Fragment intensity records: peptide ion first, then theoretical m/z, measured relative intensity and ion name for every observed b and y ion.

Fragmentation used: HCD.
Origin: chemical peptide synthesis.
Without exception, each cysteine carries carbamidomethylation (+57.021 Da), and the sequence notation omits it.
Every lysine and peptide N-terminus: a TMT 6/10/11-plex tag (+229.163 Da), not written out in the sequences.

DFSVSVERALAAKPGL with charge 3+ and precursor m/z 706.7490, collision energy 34
BEGIN PEAKS
(132.102 80) <y1>
(189.123 60) <y2>
(286.176 839) <y3>
(345.197 999) <b1>
(492.266 200) <b2>
(563.369 490) <y9++>
(575.309 639) <b8++>
(579.298 310) <b3>
(610.827 120) <b9++>
(627.890 60) <y10++>
(643.434 360) <y4>
(667.369 110) <b10++>
(677.424 70) <y11++>
(678.366 410) <b4>
(702.888 170) <b11++>
(714.471 380) <y5>
(720.940 140) <y12++>
(738.406 150) <b12++>
(765.398 400) <b5>
(770.475 110) <y13++>
(785.508 380) <y6>
(813.991 170) <y14++>
(864.466 320) <b6>
(887.525 599) <y15++>
(898.592 170) <y7>
(917.035 140) <b13++>
(969.629 170) <y8>
(993.509 240) <b7>
(1475.806 60) <b12>
END PEAKS

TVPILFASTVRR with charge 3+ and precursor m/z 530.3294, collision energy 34
BEGIN PEAKS
(175.119 629) <y1>
(266.172 40) <y4++>
(309.688 70) <y5++>
(331.220 110) <y2>
(345.206 140) <y6++>
(418.741 270) <y7++>
(430.288 849) <y3>
(475.283 160) <y8++>
(527.339 30) <b3>
(531.336 170) <y4>
(580.350 290) <y10++>
(618.368 270) <y5>
(629.884 100) <y11++>
(640.423 999) <b4>
(689.405 220) <y6>
(707.935 470) <b11++>
(753.507 649) <b5>
(836.474 150) <y7>
(900.576 60) <b6>
(949.558 40) <y8>
END PEAKS

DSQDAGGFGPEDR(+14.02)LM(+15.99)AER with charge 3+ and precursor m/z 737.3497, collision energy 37
BEGIN PEAKS
(175.119 889) <y1>
(304.162 50) <y2>
(345.197 370) <b1>
(375.199 150) <y3>
(403.221 190) <y6++>
(432.229 160) <b2>
(460.735 160) <y7++>
(560.288 160) <b3>
(635.318 90) <y5>
(675.315 999) <b4>
(746.352 220) <b5>
(768.367 110) <y14++>
(788.365 70) <b13++>
(803.373 170) <b6>
(844.908 40) <b14++>
(860.395 629) <b7>
(933.426 40) <y17++>
(1007.463 230) <b8>
(1018.465 100) <b17++>
(1064.485 190) <b9>
(1290.580 60) <b11>
(1405.607 120) <b12>
END PEAKS

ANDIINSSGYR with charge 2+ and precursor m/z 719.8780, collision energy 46
BEGIN PEAKS
(175.119 280) <y1>
(301.207 120) <b1>
(338.182 20) <y2>
(395.204 50) <y3>
(415.250 110) <b2>
(482.236 40) <y4>
(530.277 999) <b3>
(569.268 50) <y5>
(643.361 270) <b4>
(683.311 40) <y6>
(756.445 70) <b5>
(796.395 30) <y7>
(870.488 30) <b6>
(909.479 90) <y8>
(1264.637 10) <b10>
END PEAKS

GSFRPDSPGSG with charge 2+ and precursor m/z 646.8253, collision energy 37
BEGIN PEAKS
(163.071 30) <y2>
(220.093 20) <y3>
(317.146 170) <y4>
(374.224 30) <b2>
(404.178 40) <y5>
(445.240 999) <b6++>
(488.756 160) <b7++>
(521.292 70) <b3>
(565.793 50) <b9++>
(609.309 30) <b10++>
(616.257 70) <y7>
(677.393 40) <b4>
(772.358 20) <y8>
(889.473 70) <b6>
(919.427 20) <y9>
(1130.579 10) <b9>
END PEAKS

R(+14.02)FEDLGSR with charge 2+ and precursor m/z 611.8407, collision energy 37
BEGIN PEAKS
(175.119 999) <y1>
(262.151 20) <y2>
(319.172 20) <y3>
(396.216 160) <b4++>
(400.287 130) <b1>
(432.257 999) <y4>
(452.758 20) <b5++>
(524.785 70) <b7++>
(547.283 90) <y5>
(676.326 30) <y6>
(676.398 100) <b3>
(791.425 669) <b4>
(823.394 190) <y7>
(904.509 30) <b5>
(961.530 30) <b6>
(1048.562 60) <b7>
END PEAKS

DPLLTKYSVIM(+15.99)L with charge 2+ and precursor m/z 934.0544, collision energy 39
BEGIN PEAKS
(279.137 50) <y2>
(345.197 999) <b1>
(392.221 10) <y3>
(442.250 60) <b2>
(555.334 160) <b3>
(563.865 150) <b6++>
(645.397 180) <b7++>
(668.418 130) <b4>
(688.913 509) <b8++>
(738.447 280) <b9++>
(769.466 60) <b5>
(794.989 140) <b10++>
(1289.787 10) <b7>
(1376.819 10) <b8>
END PEAKS

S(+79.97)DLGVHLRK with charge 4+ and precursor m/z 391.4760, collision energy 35
BEGIN PEAKS
(261.511 110) <y4+++>
(266.692 20) <y2++>
(294.534 20) <y5+++>
(313.541 40) <y6+++>
(323.234 110) <y3++>
(351.236 20) <y7+++>
(376.276 90) <y1>
(391.764 569) <y4++>
(397.169 20) <b1>
(441.298 180) <y5++>
(469.809 999) <y6++>
(512.195 240) <b2>
(526.351 20) <y7++>
(625.280 10) <b3>
(682.301 30) <b4>
END PEAKS

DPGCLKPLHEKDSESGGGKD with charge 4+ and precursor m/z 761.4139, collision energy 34
BEGIN PEAKS
(345.197 999) <b1>
(565.326 615) <b6++>
(662.367 77) <y5>
(670.394 154) <b8++>
(693.394 538) <b12+++>
(719.383 154) <y10++>
(722.405 77) <b13+++>
(738.924 154) <b9++>
(749.399 230) <y6>
(765.419 154) <b14+++>
(783.904 154) <y11++>
(803.445 77) <b10++>
(848.795 154) <y17+++>
(852.434 230) <y12++>
(900.153 922) <y19+++>
(957.502 615) <y14++>
(965.474 230) <y8>
(1272.688 77) <y17++>
END PEAKS

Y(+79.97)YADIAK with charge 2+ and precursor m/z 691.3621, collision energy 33
BEGIN PEAKS
(376.276 470) <y1>
(447.313 430) <y2>
(473.200 380) <b1>
(560.397 839) <y3>
(636.263 190) <b2>
(675.424 190) <y4>
(707.300 160) <b3>
(746.461 210) <y5>
(822.327 999) <b4>
(909.524 280) <y6>
(935.411 240) <b5>
(1006.448 220) <b6>
END PEAKS

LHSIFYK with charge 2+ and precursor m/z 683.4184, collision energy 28
BEGIN PEAKS
(343.254 999) <b1>
(376.276 719) <y1>
(480.313 470) <b2>
(512.295 280) <y6++>
(539.339 559) <y2>
(567.345 440) <b3>
(680.429 310) <b4>
(686.407 779) <y3>
(799.492 450) <y4>
(827.498 310) <b5>
(886.524 739) <y5>
(990.561 220) <b6>
(1023.582 699) <y6>
END PEAKS